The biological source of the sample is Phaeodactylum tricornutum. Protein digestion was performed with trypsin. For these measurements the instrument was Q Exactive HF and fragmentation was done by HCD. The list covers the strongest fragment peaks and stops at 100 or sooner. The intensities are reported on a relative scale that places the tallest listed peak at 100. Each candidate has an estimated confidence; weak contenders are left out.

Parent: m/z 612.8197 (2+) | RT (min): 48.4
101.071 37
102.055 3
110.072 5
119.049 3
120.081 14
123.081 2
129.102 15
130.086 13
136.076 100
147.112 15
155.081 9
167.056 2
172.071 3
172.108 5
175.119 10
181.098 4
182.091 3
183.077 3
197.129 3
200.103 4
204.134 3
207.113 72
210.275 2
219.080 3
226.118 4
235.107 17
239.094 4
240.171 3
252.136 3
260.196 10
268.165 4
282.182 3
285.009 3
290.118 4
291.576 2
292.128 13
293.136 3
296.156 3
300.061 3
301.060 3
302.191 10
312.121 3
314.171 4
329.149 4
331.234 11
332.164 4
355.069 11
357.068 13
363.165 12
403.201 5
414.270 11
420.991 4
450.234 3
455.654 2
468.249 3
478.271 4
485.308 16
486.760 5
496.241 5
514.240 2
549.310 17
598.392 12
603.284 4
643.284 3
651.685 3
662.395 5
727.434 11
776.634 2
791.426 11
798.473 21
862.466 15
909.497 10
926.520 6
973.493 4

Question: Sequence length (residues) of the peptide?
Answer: Its length is 11 residues.

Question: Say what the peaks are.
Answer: y1 = 147.112; y2 = 260.196; y3 = 331.234; y4 = 478.271; y5 = 549.310; y6 = 662.395; y7 = 791.426; y8 = 862.466; b2 = 235.107; b3 = 363.165; y1-18 = 129.102; y1-17 = 130.086; y4-64 = 414.270; y5-64 = 485.308; y6-64 = 598.392; y7-64 = 727.434; y8-64 = 798.473; y9-17 = 973.493; y9-18(2+) = 486.760; a2 = 207.113; int(QA-28) = 172.108; int(QA) = 200.103; int(AM[Oxidation]) = 219.080; int(AM[Oxidation]A) = 290.118; int(YQ) = 292.128; int(AEL) = 314.171; int(LAM[Oxidation]) = 332.164; int(LAM[Oxidation]A) = 403.201; Q immonium = 101.071; E immonium = 102.055; Y immonium = 136.076

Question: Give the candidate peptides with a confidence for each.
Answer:
#1 AYQAELAM[Oxidation]ALK	99%

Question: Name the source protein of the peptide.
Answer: Heat shock protein Hsp70 (HSP70F, B7GE61), residues 603 to 613.